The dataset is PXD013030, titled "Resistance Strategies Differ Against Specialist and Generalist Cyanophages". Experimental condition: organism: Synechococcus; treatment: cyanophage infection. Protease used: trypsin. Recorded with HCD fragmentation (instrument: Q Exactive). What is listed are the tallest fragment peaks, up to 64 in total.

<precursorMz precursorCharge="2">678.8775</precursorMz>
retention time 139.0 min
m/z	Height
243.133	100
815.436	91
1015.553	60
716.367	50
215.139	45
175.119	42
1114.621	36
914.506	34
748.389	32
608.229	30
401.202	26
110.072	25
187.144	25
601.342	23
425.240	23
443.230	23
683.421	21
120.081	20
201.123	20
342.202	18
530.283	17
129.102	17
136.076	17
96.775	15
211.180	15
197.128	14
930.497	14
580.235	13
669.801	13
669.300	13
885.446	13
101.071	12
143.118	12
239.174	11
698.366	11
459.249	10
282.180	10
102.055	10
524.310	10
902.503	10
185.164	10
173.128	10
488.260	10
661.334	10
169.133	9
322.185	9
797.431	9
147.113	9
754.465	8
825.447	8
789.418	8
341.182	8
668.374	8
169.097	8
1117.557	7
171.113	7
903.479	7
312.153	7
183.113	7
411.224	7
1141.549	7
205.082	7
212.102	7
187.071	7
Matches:
  IEVTVVDINQAR (0.99)
Modified residues: none | Formula: C58H101N17O20 | Share of listed intensity explained: 51% | Cleavages seen: 8 of 11 | Measured neutral mass: 1355.740 Da | Termini: one end was not made by the enzyme | Stretches of unproven order: I1-E2, N9-A11
Ions assigned:
175.119	y1 +R
488.260	y4 +NQA
601.342	y5 +I
716.367	y6 +D
815.436	y7 +V
914.506	y8 +V
1015.553	y9 +T
1114.621	y10 +V
243.133	b2 +IE
342.202	b3 +V
797.431	y7-H2O
425.240	b4-H2O
524.310	b5-H2O
215.139	a2
173.128	internal VT-CO
183.113	internal VT-H2O
201.123	internal VT
101.071	immonium Q
102.055	immonium E